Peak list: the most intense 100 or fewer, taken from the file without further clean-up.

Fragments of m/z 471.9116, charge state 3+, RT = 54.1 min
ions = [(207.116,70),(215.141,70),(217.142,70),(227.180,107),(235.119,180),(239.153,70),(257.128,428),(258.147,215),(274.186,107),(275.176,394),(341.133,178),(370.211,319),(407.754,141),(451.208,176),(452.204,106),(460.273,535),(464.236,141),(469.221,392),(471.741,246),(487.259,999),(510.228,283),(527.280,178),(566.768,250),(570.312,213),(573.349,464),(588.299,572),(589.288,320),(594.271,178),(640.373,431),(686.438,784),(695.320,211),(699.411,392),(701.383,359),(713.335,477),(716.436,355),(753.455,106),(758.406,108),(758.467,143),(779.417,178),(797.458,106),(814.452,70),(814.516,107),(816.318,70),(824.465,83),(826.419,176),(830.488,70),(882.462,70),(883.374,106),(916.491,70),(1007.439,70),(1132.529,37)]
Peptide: PHSFPFLTPDQK
Estimated probability: 99%
Mods: none; Monoisotopic mass: 1412.7089 Da; Mass error: +2.9 ppm; Share of listed intensity explained: 36%; Bonds covered: 6 of 11; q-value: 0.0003; Order not fixed by the main ion series: P1-H2, S3-F4, P5-F6, P9-D10, Q11-K12
Labelled peaks: b2 (235.119), y2-NH3 (258.147), y2 (275.176), b4-H2O (451.208), b8^2 (464.236), b4 (469.221), y4 (487.259), y5 (588.299), b6-H2O (695.320), y6 (701.383), b6 (713.335), b7 (826.419)

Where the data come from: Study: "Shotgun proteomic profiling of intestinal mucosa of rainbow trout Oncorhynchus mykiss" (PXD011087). The material is from Oncorhynchus mykiss. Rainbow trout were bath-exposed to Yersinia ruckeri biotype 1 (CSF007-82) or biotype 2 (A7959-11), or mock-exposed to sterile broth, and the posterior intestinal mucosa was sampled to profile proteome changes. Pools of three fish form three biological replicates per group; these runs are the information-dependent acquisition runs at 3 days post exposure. Conditions of this sample: material: posterior intestinal mucosa; treatment: mock exposure (sterile tryptic soya broth); time: 3 days post exposure; extract: FASP tryptic digest. Proteolysis: trypsin. The mass spectrometer was TripleTOF 5600.